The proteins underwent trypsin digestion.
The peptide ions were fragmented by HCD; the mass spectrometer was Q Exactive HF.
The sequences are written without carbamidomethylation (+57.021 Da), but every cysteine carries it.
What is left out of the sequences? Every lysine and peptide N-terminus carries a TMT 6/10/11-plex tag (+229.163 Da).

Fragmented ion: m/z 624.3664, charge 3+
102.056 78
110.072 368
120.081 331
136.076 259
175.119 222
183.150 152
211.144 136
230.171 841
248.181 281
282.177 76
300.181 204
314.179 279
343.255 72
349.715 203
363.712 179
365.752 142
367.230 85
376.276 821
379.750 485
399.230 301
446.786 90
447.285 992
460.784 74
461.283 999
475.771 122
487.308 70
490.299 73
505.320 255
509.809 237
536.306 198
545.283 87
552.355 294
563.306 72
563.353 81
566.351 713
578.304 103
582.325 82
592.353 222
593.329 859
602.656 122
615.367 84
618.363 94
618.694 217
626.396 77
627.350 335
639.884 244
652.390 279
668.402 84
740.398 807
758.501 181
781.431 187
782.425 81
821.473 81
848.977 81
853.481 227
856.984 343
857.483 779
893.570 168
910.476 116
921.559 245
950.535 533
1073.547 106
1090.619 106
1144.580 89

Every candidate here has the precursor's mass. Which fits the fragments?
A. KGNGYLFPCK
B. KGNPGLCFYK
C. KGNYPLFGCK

KGNYPLFGCK, labeled C.

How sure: confident
Fragment assignments:
120.081,Imm-F
136.076,Imm-Y
183.150,internal-PL-28
211.144,internal-PL
230.171,cleaved tag
376.276,y1
379.750,b3^2
461.283,b4^2
475.771,y6^2
509.809,b5^2
536.306,y2
566.351,b6^2
593.329,y3
618.363,precursor-18^3
618.694,precursor-17^3
639.884,b7^2
668.402,b8^2
740.398,y4
853.481,y5
921.559,b4
950.535,y6
Probably co-isolated: LM[Oxidation]HVAYEEFEK, charge 3, m/z 624.00; its peaks: y2 505.320, b3 627.350, y3 652.390, y4 781.431, y5 910.476, y7 1144.580